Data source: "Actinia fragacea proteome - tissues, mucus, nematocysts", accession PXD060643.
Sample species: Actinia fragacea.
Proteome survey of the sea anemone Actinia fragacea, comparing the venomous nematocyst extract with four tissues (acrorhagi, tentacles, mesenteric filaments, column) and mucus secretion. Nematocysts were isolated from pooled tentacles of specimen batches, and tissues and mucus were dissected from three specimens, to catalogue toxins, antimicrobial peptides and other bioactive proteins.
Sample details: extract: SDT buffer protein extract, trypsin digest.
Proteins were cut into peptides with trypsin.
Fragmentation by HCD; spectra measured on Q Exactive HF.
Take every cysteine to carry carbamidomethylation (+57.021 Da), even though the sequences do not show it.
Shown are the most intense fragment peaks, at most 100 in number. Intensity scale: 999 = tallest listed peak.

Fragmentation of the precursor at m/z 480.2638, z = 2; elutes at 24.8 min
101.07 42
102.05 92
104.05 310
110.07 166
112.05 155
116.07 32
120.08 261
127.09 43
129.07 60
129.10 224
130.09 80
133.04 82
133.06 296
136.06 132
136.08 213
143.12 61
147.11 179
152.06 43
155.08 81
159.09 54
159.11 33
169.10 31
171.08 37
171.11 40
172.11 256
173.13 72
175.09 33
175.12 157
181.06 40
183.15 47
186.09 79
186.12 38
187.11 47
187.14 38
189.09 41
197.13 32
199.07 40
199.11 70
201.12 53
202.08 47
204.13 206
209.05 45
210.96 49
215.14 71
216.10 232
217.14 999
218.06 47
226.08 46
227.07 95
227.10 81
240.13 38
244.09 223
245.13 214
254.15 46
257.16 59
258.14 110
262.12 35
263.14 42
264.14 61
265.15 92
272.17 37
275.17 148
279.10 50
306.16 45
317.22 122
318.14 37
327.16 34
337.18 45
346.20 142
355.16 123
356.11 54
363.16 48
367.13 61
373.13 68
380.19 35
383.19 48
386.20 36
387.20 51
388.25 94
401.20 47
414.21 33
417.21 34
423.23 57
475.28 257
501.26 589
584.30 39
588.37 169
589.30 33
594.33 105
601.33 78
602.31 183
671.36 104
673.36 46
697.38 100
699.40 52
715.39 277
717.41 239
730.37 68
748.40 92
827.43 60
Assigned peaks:
147.11  y(1)
275.17  y(2)
501.26  y(4)
602.31  y(5)
715.39  y(6)
245.13  b(2)
129.10  y(1)-H2O
130.09  y(1)-NH3
257.16  y(2)-H2O
258.14  y(2)-NH3
386.20  y(3)-H2O
584.30  y(5)-H2O
697.38  y(6)-H2O
217.14  a(2)
355.16  int(PEQ)
101.07  immonium Q
102.05  immonium E
104.05  immonium M
Candidate peptides:
1. MLLTPEQK (confidence 0.50)
2. MILTPEQK (confidence 0.50)
Mass alone cannot separate the I and L versions.